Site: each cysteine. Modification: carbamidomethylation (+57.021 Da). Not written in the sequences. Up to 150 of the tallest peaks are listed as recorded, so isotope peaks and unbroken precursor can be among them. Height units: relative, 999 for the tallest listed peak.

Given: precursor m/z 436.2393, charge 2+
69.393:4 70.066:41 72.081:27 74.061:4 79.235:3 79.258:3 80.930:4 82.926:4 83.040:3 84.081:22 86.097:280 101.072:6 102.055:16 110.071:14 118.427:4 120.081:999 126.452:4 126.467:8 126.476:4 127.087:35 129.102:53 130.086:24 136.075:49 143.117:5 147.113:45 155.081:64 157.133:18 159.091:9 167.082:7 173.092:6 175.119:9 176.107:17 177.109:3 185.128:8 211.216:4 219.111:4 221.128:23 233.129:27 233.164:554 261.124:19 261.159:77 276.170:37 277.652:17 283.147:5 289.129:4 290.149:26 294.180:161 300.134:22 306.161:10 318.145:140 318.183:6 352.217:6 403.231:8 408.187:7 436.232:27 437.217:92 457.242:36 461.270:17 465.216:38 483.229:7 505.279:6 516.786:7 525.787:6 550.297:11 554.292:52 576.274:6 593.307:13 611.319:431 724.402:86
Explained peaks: 147.113 [y1], 294.180 [y2], 457.242 [y3], 554.292 [y4], 277.652 [y4++], 611.319 [y5], 306.161 [y5++], 724.402 [y6], 261.159 [b2], 318.183 [b3], 129.102 [y1-H2O], 130.086 [y1-NH3], 276.170 [y2-H2O], 233.164 [a2], 127.087 [int GP-CO], 155.081 [int GP], 233.129 [int PY-CO], 261.124 [int PY], 318.145 [int GPY], 465.216 [int GPYF], 70.066 [imm P], 84.081 [imm K-NH3], 86.097 [imm L/I], 120.081 [imm F], 136.075 [imm Y]
Peptide: FLGPYFK
Probability correct: 99%
Competing matches: n/a
Mods: none
Precursor error: +0.1 ppm
Explained intensity: 87%
Backbone bonds with an ion: 6 of 6
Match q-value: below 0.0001
From protein: Cholesterol oxidase (SMACR_07547, A0A8S8ZZV0)
Position in protein: 538-544

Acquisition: In terms of species, the sample is from Sordaria macrospora. Recorded for this sample: strain: R19027 (wild type); genotype: wild type; genome: PRJNA391581; material: mycelium; time: 7 days; medium: BMM liquid medium; method: trypsin digestion, pH 8. The protease here was trypsin.